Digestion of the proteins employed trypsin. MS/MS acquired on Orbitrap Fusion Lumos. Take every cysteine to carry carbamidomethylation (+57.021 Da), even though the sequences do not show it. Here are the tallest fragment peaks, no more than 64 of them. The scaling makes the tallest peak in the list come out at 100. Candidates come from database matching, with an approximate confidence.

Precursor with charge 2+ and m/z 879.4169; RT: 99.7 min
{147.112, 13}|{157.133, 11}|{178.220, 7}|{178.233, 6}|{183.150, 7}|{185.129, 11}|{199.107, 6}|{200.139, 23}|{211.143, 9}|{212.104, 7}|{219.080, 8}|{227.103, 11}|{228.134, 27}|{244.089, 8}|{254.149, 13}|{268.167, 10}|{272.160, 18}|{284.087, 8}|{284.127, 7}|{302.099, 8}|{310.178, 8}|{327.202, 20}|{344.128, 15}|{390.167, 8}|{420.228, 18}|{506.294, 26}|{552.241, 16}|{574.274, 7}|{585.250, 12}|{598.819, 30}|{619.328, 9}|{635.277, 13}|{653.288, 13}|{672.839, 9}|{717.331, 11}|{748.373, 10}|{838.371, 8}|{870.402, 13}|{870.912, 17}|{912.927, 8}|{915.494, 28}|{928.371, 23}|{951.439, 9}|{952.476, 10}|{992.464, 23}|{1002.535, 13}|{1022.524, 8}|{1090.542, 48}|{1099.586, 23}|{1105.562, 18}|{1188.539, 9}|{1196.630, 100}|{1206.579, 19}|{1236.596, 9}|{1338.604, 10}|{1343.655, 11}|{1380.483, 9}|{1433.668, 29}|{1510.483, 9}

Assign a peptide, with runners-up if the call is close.
EGDIHTLGCGVAQCLK [very high, 99%]

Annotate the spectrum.
147.11 = y1 | 228.13 = internal GVA | 254.15 = internal TLG-18 | 272.16 = internal TLG | 284.09 = b3-18 | 302.10 = b3 | 420.23 = y3 | 552.24 = b5 | 619.33 = y5 | 635.28 = b6-18 | 653.29 = b6 | 748.37 = b7-18 | 870.40 = p-18(2+) | 870.91 = p-17(2+) | 992.46 = y9 | 1105.56 = y10 | 1206.58 = y11 | 1338.60 = b13 | 1343.66 = y12

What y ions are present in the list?
y1, y3, y5, y9, y10, y11 and y12.

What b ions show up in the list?
b3, b5, b6 and b13.